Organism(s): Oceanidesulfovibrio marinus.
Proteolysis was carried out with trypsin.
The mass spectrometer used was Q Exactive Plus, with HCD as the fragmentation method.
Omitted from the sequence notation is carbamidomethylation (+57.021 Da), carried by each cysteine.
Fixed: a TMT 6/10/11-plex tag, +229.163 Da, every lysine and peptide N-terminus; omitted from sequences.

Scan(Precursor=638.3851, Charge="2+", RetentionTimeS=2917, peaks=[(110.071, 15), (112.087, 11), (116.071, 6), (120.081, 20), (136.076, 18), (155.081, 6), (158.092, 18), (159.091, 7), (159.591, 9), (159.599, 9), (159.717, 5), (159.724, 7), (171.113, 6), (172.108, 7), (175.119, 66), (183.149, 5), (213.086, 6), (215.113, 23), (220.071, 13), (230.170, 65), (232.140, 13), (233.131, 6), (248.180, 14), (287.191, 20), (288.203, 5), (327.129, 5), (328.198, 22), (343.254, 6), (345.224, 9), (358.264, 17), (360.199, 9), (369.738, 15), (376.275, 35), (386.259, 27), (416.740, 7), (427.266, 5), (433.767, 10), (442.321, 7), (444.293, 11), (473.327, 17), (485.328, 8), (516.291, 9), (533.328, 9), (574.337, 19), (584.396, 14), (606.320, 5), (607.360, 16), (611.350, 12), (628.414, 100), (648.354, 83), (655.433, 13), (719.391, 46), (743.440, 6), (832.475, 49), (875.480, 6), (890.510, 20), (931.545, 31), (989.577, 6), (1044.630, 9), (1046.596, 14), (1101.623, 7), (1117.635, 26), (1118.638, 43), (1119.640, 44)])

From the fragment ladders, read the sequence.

The precursor is at m/z 638.3851, its charge is 2+, and its neutral mass is 1274.756 Da.

y series, read from the C-terminus, starting from water plus a proton (19.018):
y1 175.119: +156.101 = R
y2 232.140: +57.021 = G
y3 345.224: +113.084 = L/I
y4 444.293: +99.069 = V
y6 628.414: +184.121 = a gap that fits A + L/I (order open)
y7 743.440: +115.026 = D
y8 890.510: +147.070 = F
y9 989.577: +99.067 = V
Delta (MH+ - last y): 286.19 = G with the terminal +229.16

The b ions, taken from the N-terminus, build up from a proton (1.007):
b1 287.191: +286.184 = G with the terminal +229.16
b2 386.259: +99.068 = V
b3 533.328: +147.069 = F
b4 648.354: +115.026 = D
b5 719.391: +71.037 = A
b6 832.475: +113.084 = L/I
b7 931.545: +99.070 = V
b8 1044.630: +113.085 = L/I
The last b ion falls 213.12 short of MH+ minus water, which corresponds to a gap that fits G + R, or N + V (order open)

The peptide GVFDAIVLGR is the match, with a theoretical mass of 1274.755 Da. The mass differences alone cannot distinguish L from I.

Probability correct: 99%
Labelled peaks:
112.087 immonium R-NH3
120.081 immonium F
158.092 y1-NH3
171.113 LG internal
175.119 y1
215.113 y2-NH3
230.170 whole tag
232.140 y2
287.191 b1
328.198 y3-NH3
345.224 y3
358.264 a2
386.259 b2
427.266 y4-NH3
444.293 y4
533.328 b3
628.414 y6
648.354 b4
719.391 b5
743.440 y7
832.475 b6
890.510 y8
931.545 b7
989.577 y9
1044.630 b8